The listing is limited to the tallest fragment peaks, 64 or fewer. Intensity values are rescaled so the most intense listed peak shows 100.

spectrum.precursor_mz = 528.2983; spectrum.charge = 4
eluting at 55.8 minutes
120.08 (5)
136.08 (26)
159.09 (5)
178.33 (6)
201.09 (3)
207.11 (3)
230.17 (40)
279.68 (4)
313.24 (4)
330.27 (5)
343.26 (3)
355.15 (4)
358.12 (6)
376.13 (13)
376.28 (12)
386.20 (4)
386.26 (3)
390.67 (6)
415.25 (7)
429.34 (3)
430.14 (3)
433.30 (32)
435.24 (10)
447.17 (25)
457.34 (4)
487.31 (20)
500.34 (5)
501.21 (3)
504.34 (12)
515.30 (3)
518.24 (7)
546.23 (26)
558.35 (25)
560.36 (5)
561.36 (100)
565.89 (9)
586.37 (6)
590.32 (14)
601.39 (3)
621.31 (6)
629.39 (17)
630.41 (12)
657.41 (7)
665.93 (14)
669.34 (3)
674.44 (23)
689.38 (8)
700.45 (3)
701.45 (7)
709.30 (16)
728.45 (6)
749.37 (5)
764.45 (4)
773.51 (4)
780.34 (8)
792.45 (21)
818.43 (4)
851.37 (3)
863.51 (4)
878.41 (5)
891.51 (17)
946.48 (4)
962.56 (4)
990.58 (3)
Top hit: C(cam)SQAVYAAEK(tmt)VIGAGK(tmt) - confident
Chemical formula: C87[13C]8H158N22[15N]2O27S
Monoisotopic mass: 2109.1658 Da
Matched intensity: 71%
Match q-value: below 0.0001
Measured neutral mass: 2109.164 Da
Stretches of unproven order: C1-Q3
Marked peaks:
376.28 y1 +K(tmt)
433.30 y2 +G
504.34 y3 +A
561.36 y4 +G
674.44 y5 +I
773.51 y6 +V
565.89 y7++ +K(tmt)
630.41 y8++ +E
665.93 y9++ +A
701.45 y10++ +A
376.13 b3 +C(cam)SQ
447.17 b4 +A
546.23 b5 +V
709.30 b6 +Y
780.34 b7 +A
851.37 b8 +A
669.34 b10++ +EK(tmt)
487.31 y3-NH3
657.41 y5-NH3
358.12 b3-H2O
430.14 b4-NH3
518.24 a5
201.09 int. AE
386.20 int. SQAV
429.34 int. K(tmt)V-CO
457.34 int. K(tmt)V
558.35 int. AEK(tmt)
629.39 int. AAEK(tmt)
136.08 Y immonium
230.17 intact tag

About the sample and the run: This one is from Homo sapiens. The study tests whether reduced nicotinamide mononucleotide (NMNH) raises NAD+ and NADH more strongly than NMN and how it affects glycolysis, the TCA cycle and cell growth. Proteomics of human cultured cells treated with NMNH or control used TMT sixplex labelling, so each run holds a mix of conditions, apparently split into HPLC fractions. Sample details: material: cultured cells. Protein digestion was performed with trypsin. MS/MS on Orbitrap Fusion Lumos, fragmentation by HCD.